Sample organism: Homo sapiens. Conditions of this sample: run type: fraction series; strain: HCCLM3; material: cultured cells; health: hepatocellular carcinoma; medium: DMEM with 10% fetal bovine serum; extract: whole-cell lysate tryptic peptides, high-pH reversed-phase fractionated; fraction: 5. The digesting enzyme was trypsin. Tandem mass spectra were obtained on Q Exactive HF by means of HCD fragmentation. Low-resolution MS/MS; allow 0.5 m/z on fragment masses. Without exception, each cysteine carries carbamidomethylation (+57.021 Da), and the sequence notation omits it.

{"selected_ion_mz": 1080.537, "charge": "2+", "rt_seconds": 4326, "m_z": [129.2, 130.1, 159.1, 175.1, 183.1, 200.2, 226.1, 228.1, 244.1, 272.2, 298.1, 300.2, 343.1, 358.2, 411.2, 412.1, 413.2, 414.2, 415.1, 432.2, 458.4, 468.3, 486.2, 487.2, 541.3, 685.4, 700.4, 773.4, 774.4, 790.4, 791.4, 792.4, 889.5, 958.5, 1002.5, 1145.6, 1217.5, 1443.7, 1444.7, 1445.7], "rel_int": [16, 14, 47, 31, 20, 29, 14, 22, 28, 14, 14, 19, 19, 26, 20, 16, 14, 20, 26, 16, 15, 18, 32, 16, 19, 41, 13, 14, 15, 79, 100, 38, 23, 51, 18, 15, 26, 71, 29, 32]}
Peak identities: y1 +R (175.1) | y4 +ALV (458.4) | y6 +IN (685.4) | y9 +GTD (958.5) | y12 +GSD (1217.5) | y14 +PE (1443.7) | b2 +QV (228.1) | b4 +FG (432.2) | b3-NH3 (358.2) | b4-H2O (414.2) | b4-NH3 (415.1) | b6-NH3 (700.4) | a2 (200.2) | imm(W) (159.1) | y14 isotope (1444.7)
Top hit: QVFGVWPEGSDGTDINALVR
Match probability: 90%
Matched intensity: 43%
From protein: Echinoderm microtubule-associated protein-like 4 (EML4, Q9HC35)
Organism: Homo sapiens
Specificity: one end was not made by the enzyme